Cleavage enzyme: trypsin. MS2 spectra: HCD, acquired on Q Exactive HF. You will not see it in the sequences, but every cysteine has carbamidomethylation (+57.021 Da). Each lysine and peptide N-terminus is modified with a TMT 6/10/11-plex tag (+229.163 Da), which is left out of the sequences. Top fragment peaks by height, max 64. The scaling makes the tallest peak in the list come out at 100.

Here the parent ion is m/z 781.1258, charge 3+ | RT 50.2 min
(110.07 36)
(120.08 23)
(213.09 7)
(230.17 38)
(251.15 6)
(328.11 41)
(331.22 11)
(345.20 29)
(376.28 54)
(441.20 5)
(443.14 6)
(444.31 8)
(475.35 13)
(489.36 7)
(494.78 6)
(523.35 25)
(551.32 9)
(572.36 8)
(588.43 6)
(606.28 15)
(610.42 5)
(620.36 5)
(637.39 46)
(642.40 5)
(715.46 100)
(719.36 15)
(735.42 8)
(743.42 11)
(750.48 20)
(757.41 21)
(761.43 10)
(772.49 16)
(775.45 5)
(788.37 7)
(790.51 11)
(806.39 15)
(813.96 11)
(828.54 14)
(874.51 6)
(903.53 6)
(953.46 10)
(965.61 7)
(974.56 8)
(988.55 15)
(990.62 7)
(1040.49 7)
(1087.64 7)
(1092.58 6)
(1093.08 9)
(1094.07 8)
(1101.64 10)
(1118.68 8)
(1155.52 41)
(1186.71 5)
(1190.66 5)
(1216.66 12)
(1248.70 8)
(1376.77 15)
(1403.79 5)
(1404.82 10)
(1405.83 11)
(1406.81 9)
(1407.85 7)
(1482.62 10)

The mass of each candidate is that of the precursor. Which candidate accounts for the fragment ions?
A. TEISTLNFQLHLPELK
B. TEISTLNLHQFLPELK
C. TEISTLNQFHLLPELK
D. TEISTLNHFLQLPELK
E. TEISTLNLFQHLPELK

E
Matched b and y ions by option: 12 for A, 11 for B, 10 for C, 10 for D and 14 for E.

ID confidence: high
Labelled peaks:
  376.28 y1
  489.36 y2
  715.46 y4
  828.54 y5
  965.61 y6
  331.22 b1
  761.43 b5
  874.51 b6
  988.55 b7
  1101.64 b8
  1248.70 b9
  1376.77 b10
  757.41 b11^2
  813.96 b12^2
  743.42 b5-H2O
  775.45 prec-NH3^3
  110.07 immonium H
  120.08 immonium F
  230.17 whole tag